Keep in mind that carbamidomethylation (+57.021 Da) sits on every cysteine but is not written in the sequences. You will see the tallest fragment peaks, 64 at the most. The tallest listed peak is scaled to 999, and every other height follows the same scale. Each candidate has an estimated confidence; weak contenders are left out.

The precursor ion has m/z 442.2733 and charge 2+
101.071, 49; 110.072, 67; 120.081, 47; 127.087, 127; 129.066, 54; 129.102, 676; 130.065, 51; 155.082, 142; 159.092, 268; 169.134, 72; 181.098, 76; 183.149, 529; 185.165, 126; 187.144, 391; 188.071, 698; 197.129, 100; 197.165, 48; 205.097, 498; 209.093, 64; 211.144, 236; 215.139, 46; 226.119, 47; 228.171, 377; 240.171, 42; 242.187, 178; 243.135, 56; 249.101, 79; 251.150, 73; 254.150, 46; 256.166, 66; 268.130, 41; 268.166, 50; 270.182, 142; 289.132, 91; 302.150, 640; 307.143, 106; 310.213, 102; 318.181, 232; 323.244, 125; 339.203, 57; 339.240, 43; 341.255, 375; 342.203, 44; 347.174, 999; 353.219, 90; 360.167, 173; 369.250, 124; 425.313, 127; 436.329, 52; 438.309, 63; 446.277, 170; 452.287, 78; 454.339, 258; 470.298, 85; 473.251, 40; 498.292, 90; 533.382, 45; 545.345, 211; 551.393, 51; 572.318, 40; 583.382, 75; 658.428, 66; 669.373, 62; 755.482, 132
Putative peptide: AGPIVKIW (prob. 90%)
Modified residues: none; Error: -0.8 ppm; Matched intensity: 17%; Backbone bonds with an ion: 6 of 7; Neutral mass: 882.532 Da; Residues whose order the peaks leave open: A1-G2
Annotated peaks: 205.10 [y1] | 159.09 [Imm-W] | 318.18 [y2] | 545.35 [y4] | 446.28 [y3] | 755.48 [y6] | 658.43 [y5] | 339.20 [b4] | 129.07 [b2] | 101.07 [a2] | 226.12 [b3]

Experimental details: The sample was taken from Caenorhabditis elegans. Experimental condition: strain: syp-4::ha(ie29); gfp::cosa-1(meIs8); genotype: HA-tagged SYP-4, GFP-tagged COSA-1; material: meiotic nuclei from germline; time: young adult (48 hours after L1); medium: peptone-enriched nematode growth medium with E. coli OP50; treatment: bait: anti-HA antibody (SYP-4::HA); extract: anti-HA immunoprecipitation, in-gel digestion. The proteins underwent chymotrypsin digestion.